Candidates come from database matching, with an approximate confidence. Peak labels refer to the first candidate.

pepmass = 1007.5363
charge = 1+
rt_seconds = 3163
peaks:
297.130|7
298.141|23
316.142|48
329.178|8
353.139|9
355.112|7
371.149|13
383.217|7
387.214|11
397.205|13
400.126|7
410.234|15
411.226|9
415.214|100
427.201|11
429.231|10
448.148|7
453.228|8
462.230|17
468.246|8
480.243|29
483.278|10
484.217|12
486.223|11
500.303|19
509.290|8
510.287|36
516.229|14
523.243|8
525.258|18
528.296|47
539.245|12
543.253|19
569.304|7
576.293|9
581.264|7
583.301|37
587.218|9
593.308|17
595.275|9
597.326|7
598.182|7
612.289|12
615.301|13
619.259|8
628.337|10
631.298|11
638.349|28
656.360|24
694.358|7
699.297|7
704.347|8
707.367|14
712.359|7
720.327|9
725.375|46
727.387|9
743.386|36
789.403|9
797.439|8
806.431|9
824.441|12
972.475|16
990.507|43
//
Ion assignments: b3 = 316.142, int(LQS) = 329.178, a4 = 387.214, b4-H2O = 397.205, b4 = 415.214, y4-H2O = 462.230, y4 = 480.243, a5 = 500.303, b5-H2O = 510.287, b5 = 528.296, y5-NH3 = 576.293, y5 = 593.308, b6-H2O = 638.349, b6 = 656.360, b7-H2O = 725.375, b7 = 743.386, b8-H2O = 824.441, precursor-NH3 = 990.507
First choice: DSIVLQSVF (confidence 99%)
Modifications: none
Chemical formula: C46H74N10O15
Error: -4.5 ppm
Matched intensity: 53%
Precursor neutral mass: 1006.529 Da
Residues whose order the peaks leave open: D1-I3, V8-F9

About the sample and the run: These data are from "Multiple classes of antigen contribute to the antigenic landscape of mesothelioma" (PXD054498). Sample from Homo sapiens. Conditions of this sample: material: pleural effusion cells; clinical group: epithelioid malignant pleural mesothelioma; extract: HLA class I peptides (W6/32 immunoprecipitation). These peptides were analyzed without prior protease digestion. Instrument: Bruker Daltonics timsTOF series.